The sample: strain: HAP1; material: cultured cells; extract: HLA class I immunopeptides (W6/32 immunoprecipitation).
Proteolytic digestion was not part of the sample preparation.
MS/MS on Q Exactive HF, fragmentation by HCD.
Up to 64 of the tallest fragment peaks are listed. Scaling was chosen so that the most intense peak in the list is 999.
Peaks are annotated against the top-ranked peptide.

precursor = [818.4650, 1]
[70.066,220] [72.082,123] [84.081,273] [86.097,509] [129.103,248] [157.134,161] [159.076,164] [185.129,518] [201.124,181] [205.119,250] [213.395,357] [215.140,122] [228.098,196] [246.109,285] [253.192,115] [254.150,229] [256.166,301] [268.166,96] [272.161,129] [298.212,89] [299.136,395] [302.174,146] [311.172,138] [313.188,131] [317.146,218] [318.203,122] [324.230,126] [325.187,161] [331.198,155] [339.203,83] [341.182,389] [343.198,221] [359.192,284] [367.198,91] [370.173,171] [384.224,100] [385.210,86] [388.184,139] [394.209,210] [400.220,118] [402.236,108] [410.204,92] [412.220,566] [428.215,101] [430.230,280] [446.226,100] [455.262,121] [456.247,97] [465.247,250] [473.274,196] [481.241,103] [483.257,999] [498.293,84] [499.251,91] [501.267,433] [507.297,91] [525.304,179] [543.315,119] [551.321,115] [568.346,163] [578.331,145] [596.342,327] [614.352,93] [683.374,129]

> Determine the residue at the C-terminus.
Valine (V).

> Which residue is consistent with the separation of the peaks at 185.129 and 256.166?
The difference is 71.037, which corresponds to alanine (A), residue mass 71.037.

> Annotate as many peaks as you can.
205.119 = y2+ +SV | 318.203 = y3+ +L | 185.129 = b2+ +AL | 256.166 = b3+ +A | 343.198 = b4+ +S | 400.220 = b5+ +G | 501.267 = b6+ +T | 614.352 = b7+ +L | 325.187 = b4-H2O+ | 483.257 = b6-H2O+ | 596.342 = b7-H2O+ | 683.374 = b8-H2O+ | 157.134 = a2+ | 473.274 = a6+ | 228.098 = int SGT-H2O | 246.109 = int SGT | 254.150 = int LAS-H2O | 272.161 = int LAS | 302.174 = int TLS | 317.146 = int ASGT | 359.192 = int SGTL | 72.082 = imm. V | 86.097 = imm. L/I

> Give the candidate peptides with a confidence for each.
ALASGTLSV (95%)

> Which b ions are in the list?
b2, b3, b4, b5, b6 and b7.

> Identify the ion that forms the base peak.
At m/z 483.257 the ion is b6-H2O+, which denotes the first 6 residues (ALASGT), charge 1+ after loss of water.

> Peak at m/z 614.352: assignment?
The ion b7+ accounts for m/z 614.352: the first 7 residues (ALASGTL), charge 1+.